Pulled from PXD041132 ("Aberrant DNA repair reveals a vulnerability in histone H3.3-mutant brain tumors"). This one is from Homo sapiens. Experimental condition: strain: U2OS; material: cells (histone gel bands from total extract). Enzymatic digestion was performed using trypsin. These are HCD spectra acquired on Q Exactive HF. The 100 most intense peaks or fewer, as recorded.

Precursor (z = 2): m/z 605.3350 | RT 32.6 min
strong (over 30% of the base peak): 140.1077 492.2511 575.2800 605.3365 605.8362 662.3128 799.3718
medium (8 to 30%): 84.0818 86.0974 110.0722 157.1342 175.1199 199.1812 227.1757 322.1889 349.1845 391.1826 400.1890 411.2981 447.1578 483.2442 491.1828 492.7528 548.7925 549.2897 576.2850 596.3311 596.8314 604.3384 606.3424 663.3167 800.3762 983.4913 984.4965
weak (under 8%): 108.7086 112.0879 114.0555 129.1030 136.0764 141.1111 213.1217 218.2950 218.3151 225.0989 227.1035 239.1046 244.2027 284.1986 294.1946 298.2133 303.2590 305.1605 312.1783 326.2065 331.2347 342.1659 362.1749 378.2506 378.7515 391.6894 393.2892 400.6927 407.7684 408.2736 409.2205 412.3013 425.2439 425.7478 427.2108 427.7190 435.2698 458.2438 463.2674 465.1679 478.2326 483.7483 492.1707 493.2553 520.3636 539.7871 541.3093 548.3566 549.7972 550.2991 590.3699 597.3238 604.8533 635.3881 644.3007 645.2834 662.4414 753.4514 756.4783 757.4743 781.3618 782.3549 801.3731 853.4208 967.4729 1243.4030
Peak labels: 86.0974 imm L/I; 110.0722 imm H; 112.0879 imm R-17; 175.1199 y1; 199.1812 a2; 225.0989 internal HS; 227.1035 internal PE; 227.1757 b2; 294.1946 internal K[Propionyl]H-28; 298.2133 internal LK[Propionyl]; 322.1889 internal K[Propionyl]H; 349.1845 y3; 391.1826 y7-18^2; 393.2892 b3-18; 400.1890 y7^2; 400.6927 y7^2 isotope; 409.2205 internal K[Propionyl]HS; 411.2981 b3; 412.3013 b3 isotope; 435.2698 internal LK[Propionyl]H; 483.2442 y8-18^2; 483.7483 y8-18^2 isotope; 492.2511 y8^2; 492.7528 y8^2 isotope; 493.2553 y8^2 2nd isotope; 520.3636 a4; 539.7871 y9-18^2; 548.3566 b4; 548.7925 y9^2; 549.2897 y9^2 isotope; 575.2800 y5; 576.2850 y5 isotope; 596.3311 precursor-18^2; 596.8314 precursor-18^2 isotope; 605.3365 precursor^2; 605.8362 precursor^2 isotope; 606.3424 precursor^2 2nd isotope; 635.3881 b5; 644.3007 y6-18; 645.2834 y6-17; 662.3128 y6; 663.3167 y6 isotope; 781.3618 y7-18; 799.3718 y7; 800.3762 y7 isotope; 801.3731 y7 2nd isotope; 983.4913 y8; 984.4965 y8 isotope
Top hit: ILK[Propionyl]HSPESSR
Probability: 90%
Modifications: propionylation on K3
Molecular formula: C52H88N16O17
Mass error: +3.4 ppm
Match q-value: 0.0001
Residues the ladder does not order: P6-E7